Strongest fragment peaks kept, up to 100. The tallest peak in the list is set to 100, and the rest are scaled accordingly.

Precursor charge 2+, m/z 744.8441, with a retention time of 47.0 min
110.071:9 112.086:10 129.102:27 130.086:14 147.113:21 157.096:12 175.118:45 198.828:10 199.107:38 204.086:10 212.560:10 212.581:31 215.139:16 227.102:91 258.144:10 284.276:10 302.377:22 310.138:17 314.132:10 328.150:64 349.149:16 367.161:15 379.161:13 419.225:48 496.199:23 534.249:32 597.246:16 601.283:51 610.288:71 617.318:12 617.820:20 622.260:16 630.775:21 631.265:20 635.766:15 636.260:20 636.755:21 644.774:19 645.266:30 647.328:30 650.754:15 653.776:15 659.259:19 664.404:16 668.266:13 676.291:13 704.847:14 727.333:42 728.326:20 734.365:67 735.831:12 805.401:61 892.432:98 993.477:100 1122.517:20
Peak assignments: 147.113: y(1) +K; 419.225: y(4) +GSQ; 534.249: y(5) +D; 647.328: y(6) +L; 734.365: y(7) +S; 805.401: y(8) +A; 892.432: y(9) +S; 993.477: y(10) +T; 1122.517: y(11) +E; 610.288: y(12) 2+ +P; 367.161: b(4); 496.199: b(5) +E; 597.246: b(6) +T; 129.102: y(1)-H2O; 130.086: y(1)-NH3; 258.144: y(2)-NH3; 601.283: y(12)-H2O 2+; 349.149: b(4)-H2O; 735.831: precursor-H2O 2+; 199.107: internal PE-CO; 227.102: internal PE; 310.138: internal PET-H2O; 314.132: internal SPE; 328.150: internal PET
Interpretation: (pyro)-QASPETSASLDGSQK, firm, 99%
Modifications: cyclisation to pyroglutamate on the N-terminus; Formula: C60H97N17O27; Theoretical neutral mass: 1487.6740 Da; Precursor mass error: -0.2 ppm; Explained intensity: 63%; Cleavages seen: 10 of 14; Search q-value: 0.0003; From protein: Golgb1 protein (Golgb1, B2RWW2); Protein's organism: Mus musculus

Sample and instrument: Organisms in this study: Mus musculus and Rattus norvegicus. Experimental condition: material: brain membrane fraction; treatment: none (input membranes); method: Q Exactive HF-X, HCD top25. Protein cleavage by trypsin. Fragmentation mode: HCD.